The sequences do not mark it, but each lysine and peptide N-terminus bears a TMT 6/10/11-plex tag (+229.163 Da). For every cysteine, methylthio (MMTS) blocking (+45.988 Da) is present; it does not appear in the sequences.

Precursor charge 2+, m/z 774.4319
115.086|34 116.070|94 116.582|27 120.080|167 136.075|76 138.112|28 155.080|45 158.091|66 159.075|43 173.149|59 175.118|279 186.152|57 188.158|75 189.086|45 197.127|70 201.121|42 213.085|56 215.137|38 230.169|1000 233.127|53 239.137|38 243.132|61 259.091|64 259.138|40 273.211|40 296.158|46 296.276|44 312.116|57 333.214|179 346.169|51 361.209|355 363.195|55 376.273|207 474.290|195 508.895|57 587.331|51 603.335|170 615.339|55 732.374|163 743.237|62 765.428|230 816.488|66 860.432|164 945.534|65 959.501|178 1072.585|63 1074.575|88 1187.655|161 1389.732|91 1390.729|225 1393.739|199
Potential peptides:
1. MIEEAGVIISTR	very high
PTMs: only the fixed ones
Molecular formula: C64[13C]4H119N16[15N]O21S
Calculated mass: 1546.8592 Da
Precursor error: -6.4 ppm
Explained intensity: 65%
Cleavages seen: 9 of 11
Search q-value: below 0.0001
Source protein: Cytosolic acyl coenzyme A thioester hydrolase (Acot7, Q64559)
Position in protein: 80-91
Taxon: Rattus norvegicus
Measured neutral mass: 1546.849 Da
Order not fixed by the main ion series: A5-G6, S10-T11
Interpreted peaks: y1-NH3 (158.091) | y1 (175.118) | int ST (189.086) | int IS (201.121) | int IE-CO (215.137) | whole tag (230.169) | int IE (243.132) | int EE (259.091) | y2-NH3 (259.138) | a1 (333.214) | y3-NH3 (346.169) | b1 (361.209) | y3 (363.195) | b2 (474.290) | b3 (603.335) | b4 (732.374) | precursor-H2O++ (765.428) | y8 (816.488) | b6 (860.432) | y9 (945.534) | b7 (959.501) | b8 (1072.585) | y10 (1074.575) | y11 (1187.655)

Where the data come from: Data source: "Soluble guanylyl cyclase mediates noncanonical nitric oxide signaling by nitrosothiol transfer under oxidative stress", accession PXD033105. The study covers Mus musculus and Rattus norvegicus. The proteins underwent trypsin digestion. Instrument: Q Exactive HF.